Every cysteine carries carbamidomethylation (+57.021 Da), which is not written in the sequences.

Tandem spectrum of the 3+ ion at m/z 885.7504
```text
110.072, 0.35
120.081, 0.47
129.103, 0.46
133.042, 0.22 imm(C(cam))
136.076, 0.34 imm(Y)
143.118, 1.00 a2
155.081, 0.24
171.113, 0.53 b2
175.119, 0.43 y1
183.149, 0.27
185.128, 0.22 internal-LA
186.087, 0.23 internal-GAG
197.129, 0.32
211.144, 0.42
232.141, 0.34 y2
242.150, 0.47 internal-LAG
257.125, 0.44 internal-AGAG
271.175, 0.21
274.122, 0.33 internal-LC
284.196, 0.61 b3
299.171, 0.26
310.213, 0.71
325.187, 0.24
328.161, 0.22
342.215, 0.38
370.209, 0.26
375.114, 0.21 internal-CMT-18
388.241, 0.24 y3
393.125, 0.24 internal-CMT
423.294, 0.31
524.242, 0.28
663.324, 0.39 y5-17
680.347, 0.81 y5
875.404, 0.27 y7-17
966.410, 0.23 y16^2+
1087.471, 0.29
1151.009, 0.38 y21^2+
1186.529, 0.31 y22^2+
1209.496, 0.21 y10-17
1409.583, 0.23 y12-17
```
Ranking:
- GLLAGAGALCMTLAESSCPDYERGR (probable)
Matched intensity: 60%
Bonds covered: 8 of 24
Measured neutral mass: 2654.229 Da

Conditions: Sample details: run type: standard. Fragmentation by HCD. Sample: chemically synthesised peptides.